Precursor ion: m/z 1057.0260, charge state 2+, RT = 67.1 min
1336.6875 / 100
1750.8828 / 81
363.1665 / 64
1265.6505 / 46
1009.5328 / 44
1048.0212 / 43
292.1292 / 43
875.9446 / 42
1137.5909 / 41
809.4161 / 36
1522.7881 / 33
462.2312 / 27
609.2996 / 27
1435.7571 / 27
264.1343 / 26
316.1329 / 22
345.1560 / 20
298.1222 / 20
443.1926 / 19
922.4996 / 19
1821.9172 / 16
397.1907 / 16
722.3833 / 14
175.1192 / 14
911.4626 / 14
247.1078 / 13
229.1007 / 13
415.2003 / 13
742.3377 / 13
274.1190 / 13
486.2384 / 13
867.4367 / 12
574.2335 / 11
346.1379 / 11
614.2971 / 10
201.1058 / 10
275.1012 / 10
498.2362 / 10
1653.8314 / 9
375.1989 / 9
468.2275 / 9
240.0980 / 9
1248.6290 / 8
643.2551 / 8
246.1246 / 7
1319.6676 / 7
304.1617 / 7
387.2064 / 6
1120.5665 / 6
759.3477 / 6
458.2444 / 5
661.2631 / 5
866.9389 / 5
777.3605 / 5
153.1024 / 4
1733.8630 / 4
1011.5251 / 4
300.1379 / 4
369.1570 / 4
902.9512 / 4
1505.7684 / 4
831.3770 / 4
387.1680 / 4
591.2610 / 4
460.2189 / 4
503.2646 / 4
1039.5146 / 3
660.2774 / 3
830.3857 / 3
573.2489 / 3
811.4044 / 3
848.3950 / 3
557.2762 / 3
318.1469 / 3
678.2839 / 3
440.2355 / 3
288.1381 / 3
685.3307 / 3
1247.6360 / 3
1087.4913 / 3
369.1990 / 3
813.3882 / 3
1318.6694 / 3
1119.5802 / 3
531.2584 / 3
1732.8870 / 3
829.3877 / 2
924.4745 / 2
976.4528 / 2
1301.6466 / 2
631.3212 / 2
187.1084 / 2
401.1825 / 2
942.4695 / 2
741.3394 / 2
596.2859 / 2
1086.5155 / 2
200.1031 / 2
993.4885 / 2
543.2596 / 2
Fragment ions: 175.1192: y1 +R; 304.1617: y2 +E; 375.1989: y3 +A; 462.2312: y4 +S; 609.2996: y5 +F; 722.3833: y6 +L; 809.4161: y7 +S; 922.4996: y8 +L; 1009.5328: y9 +S; 1137.5909: y10 +Q; 1265.6505: y11 +Q; 1336.6875: y12 +A; 1435.7571: y13 +V; 1522.7881: y14 +S; 1653.8314: y15 +M; 1750.8828: y16 +P; 875.9446: y16++; 1821.9172: y17 +A; 911.4626: y17++; 292.1292: b2 +QY; 363.1665: b3 +A; 460.2189: b4 +P; 591.2610: b5 +M; 777.3605: b7 +SV; 848.3950: b8 +A; 976.4528: b9 +Q; 1119.5802: y10-H2O; 1120.5665: y10-NH3; 1247.6360: y11-H2O; 1248.6290: y11-NH3; 1318.6694: y12-H2O; 1319.6676: y12-NH3; 1505.7684: y14-NH3; 1733.8630: y16-NH3; 866.9389: y16-H2O++; 867.4367: y16-NH3++; 902.9512: y17-NH3++; 274.1190: b2-H2O; 275.1012: b2-NH3; 345.1560: b3-H2O; 346.1379: b3-NH3; 443.1926: b4-NH3; 573.2489: b5-H2O; 574.2335: b5-NH3; 660.2774: b6-H2O; 661.2631: b6-NH3; 759.3477: b7-H2O; 830.3857: b8-H2O; 831.3770: b8-NH3; 1087.4913: b10-NH3; 264.1343: a2; 1048.0212: parent-H2O++; 187.1084: internal-SV; 200.1031: internal-AQ; 201.1058: internal-PM-CO; 229.1007: internal-PM; 298.1222: internal-PMS-H2O; 300.1379: internal-APM; 316.1329: internal-PMS; 318.1469: internal-MSV; 387.1680: internal-APMS; 415.2003: internal-PMSV; 486.2384: internal-PMSVA; 614.2971: internal-PMSVAQ
Candidate sequences:
- QYAPMSVAQQSLSLFSAER (confident, 99%)
Molecular formula: C92H145N25O30S | Calculated mass: 2112.0310 Da | Precursor mass error: +3.1 ppm | Backbone bonds with an ion: 17 of 18 | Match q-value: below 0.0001 | Protein match: ATP synthase subunit alpha (atpA, Q7NA92) | Position in protein: 435-453 | Taxon: Photorhabdus laumondii | Neutral mass: 2112.037 Da | Order taken from the database: Q1-Y2

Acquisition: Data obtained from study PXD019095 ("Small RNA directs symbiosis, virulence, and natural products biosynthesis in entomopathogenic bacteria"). Organism(s): Photorhabdus laumondii. Proteins were proteolysed with trypsin. Instrument of acquisition: Q Exactive.